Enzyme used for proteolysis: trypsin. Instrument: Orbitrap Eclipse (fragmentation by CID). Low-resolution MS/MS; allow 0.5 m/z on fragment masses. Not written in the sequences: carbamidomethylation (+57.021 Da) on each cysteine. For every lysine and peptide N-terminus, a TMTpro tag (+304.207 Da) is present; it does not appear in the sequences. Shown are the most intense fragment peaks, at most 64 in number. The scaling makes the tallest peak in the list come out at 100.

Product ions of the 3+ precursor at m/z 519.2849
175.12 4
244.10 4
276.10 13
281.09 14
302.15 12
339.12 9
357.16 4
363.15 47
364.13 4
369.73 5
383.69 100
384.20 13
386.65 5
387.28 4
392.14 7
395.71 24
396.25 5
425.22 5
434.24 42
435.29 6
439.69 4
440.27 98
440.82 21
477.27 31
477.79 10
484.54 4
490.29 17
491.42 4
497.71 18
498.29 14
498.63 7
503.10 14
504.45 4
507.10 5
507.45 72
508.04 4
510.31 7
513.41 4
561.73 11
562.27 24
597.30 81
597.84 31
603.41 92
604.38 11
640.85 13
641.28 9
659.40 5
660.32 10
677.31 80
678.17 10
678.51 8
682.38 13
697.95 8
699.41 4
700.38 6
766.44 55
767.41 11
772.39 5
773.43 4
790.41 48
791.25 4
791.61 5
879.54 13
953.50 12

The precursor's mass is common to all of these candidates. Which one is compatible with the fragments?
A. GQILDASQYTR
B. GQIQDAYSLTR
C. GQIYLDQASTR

Answer: C, GQIYLDQASTR.

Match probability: 99%
Peaks accounted for: 175.12 is y1 | 276.10 is y2 | 363.15 is y3 | 434.24 is y4 | 562.27 is y5 | 677.31 is y6 | 339.12 is y6(2+) | 790.41 is y7 | 395.71 is y7(2+) | 953.50 is y8 | 477.27 is y8(2+) | 490.29 is b2 | 603.41 is b3 | 302.15 is b3(2+) | 766.44 is b4 | 383.69 is b4(2+) | 879.54 is b5 | 440.27 is b5(2+) | 497.71 is b6(2+) | 561.73 is b7(2+) | 597.30 is b8(2+) | 640.85 is b9(2+) | 660.32 is y6-NH3 | 772.39 is y7-H2O | 386.65 is y7-H2O(2+) | 682.38 is b10-H2O(2+) | 364.13 is y3 13C | 435.29 is y4 13C | 491.42 is b2 13C | 604.38 is b3 13C | 678.17 is y6 13C | 767.41 is b4 13C | 791.25 is y7 13C